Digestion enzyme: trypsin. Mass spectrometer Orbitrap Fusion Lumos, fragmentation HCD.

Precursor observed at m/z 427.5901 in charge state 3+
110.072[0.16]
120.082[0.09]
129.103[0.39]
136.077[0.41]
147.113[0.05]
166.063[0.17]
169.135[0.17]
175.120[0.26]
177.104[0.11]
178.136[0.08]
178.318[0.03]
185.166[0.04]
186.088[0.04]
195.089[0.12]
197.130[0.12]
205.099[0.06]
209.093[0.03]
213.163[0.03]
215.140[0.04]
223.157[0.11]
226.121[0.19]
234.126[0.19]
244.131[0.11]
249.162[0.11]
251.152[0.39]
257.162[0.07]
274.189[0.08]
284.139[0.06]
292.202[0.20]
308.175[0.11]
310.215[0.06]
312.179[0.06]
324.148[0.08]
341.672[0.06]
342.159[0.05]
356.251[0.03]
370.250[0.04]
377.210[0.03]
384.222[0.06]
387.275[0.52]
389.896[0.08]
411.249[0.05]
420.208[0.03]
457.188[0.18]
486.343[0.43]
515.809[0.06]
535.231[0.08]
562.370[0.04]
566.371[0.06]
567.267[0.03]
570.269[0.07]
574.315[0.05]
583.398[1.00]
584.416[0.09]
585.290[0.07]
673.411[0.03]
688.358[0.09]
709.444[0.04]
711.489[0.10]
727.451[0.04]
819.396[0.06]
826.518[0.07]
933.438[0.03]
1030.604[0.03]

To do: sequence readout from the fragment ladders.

The precursor ion at m/z 427.5901 carries charge 3+, so its neutral mass is 1279.748 Da.

Reading from the C-terminal end, the y series starts at water plus a proton (19.018):
y1 175.120: +156.102 = R
y2 274.189: +99.069 = V
y3 387.275: +113.086 = L/I
y4 486.343: +99.068 = V
y5 583.398: +97.055 = P
y6 711.489: +128.091 = K
y7 826.518: +115.029 = D
y9 1030.604: +204.086 = possibly F + G
Last y ion to MH+: 250.15 = possibly H + L/I

b-ion ladder, read starting at the N-terminus, from a single proton (1.007):
b2 251.152: +250.145 = possibly H + L/I
b3 308.175: +57.023 = G
b5 570.269: +262.094 = possibly D + F, or M + M

Given the precursor mass, the b ion at 308.175 and the y ion at 826.518 break bonds that are 147.07 apart: F

These singly charged ions give only part of the sequence: [gap 250.145]GFDKPVLVR. Read L as L or I.

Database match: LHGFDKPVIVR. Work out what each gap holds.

250.145: LH, 250.143 by calculation
Calculated mass 1279.740 Da; observed 1279.748 Da.

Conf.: 0.99
Peak identities: [(110.07, "Imm-H"), (120.08, "Imm-F"), (169.14, "int PV-28"), (175.12, "y1"), (177.10, "int GF-28"), (185.17, "int VI-28"), (195.09, "int HG"), (197.13, "int PV"), (205.10, "int GF"), (213.16, "int VI"), (223.16, "a2"), (244.13, "int DK"), (251.15, "b2"), (257.16, "y2-17"), (274.19, "y2"), (292.20, "y5^2"), (308.18, "b3"), (310.22, "int PVI"), (342.16, "int HGF"), (356.25, "y6^2"), (370.25, "y3-17"), (387.28, "y3"), (389.90, "y10^3"), (457.19, "int HGFD"), (486.34, "y4"), (515.81, "y9^2"), (566.37, "y5-17"), (570.27, "b5"), (583.40, "y5"), (711.49, "y6"), (826.52, "y7"), (1030.60, "y9")]